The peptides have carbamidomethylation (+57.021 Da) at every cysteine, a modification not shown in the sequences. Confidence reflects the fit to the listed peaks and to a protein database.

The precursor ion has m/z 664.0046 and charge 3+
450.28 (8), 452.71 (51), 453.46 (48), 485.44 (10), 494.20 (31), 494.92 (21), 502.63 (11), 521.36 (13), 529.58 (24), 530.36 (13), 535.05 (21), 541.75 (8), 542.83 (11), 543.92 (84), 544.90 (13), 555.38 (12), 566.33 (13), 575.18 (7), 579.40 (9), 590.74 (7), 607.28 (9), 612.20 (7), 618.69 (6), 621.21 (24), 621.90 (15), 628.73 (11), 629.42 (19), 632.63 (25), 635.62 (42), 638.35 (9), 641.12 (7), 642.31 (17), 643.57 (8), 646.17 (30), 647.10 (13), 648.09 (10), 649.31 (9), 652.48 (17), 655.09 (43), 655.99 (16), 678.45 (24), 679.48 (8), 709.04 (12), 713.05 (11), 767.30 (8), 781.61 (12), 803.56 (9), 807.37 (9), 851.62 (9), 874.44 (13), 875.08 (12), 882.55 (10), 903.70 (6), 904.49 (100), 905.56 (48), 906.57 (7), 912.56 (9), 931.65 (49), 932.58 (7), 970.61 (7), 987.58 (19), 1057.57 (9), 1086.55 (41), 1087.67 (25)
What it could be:
  KNSVHYEEVPEVEFKR [99%]
Mods: none | Elemental formula: C89H136N24O28 | Share of listed intensity explained: 47% | Bonds covered: 10 of 15 | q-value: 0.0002 | Protein: Uncharacterized protein (NWMN_0115, A0A0H3K6D1) | Protein positions: 116-131 | Organism: Staphylococcus aureus | Measured neutral mass: 1988.992 Da | Residues whose order the peaks leave open: S3-V4, Y6-E8, F14-R16
Peaks accounted for:
450.28 8 y3
452.71 51 y7++
453.46 48 unknown
485.44 10 b8-H2O++
494.20 31 b8++
494.92 21 unknown
502.63 11 y8++
521.36 13 unknown
529.58 24 unknown
530.36 13 unknown
535.05 21 unknown
541.75 8 unknown
542.83 11 unknown
543.92 84 b9++
544.90 13 unknown
555.38 12 unknown
566.33 13 b5
575.18 7 unknown
579.40 9 y4
590.74 7 unknown
607.28 9 unknown
612.20 7 unknown
618.69 6 unknown
621.21 24 unknown
621.90 15 unknown
628.73 11 unknown
629.42 19 unknown
632.63 25 unknown
635.62 42 unknown
638.35 9 unknown
641.12 7 unknown
642.31 17 unknown
643.57 8 unknown
646.17 30 unknown
647.10 13 unknown
648.09 10 unknown
649.31 9 unknown
652.48 17 unknown
655.09 43 unknown
655.99 16 unknown
678.45 24 y5
679.48 8 y5 M+1
709.04 12 unknown
713.05 11 y11++
767.30 8 unknown
781.61 12 y12++
803.56 9 unknown
807.37 9 y6
851.62 9 unknown
874.44 13 y14++
875.08 12 unknown
882.55 10 unknown
903.70 6 unknown
904.49 100 y7
905.56 48 y7 M+1
906.57 7 unknown
912.56 9 unknown
931.65 49 y15++
932.58 7 unknown
970.61 7 unknown
987.58 19 b8
1057.57 9 unknown
1086.55 41 b9
1087.67 25 b9 M+1

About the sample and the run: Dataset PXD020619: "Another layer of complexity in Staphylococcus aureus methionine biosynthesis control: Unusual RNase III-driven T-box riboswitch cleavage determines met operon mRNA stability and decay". Taxonomy: Staphylococcus aureus subsp. aureus str. Newman. Enzyme: trypsin. The data were collected using CID fragmentation. Expect fragment mass errors of up to 0.5 m/z.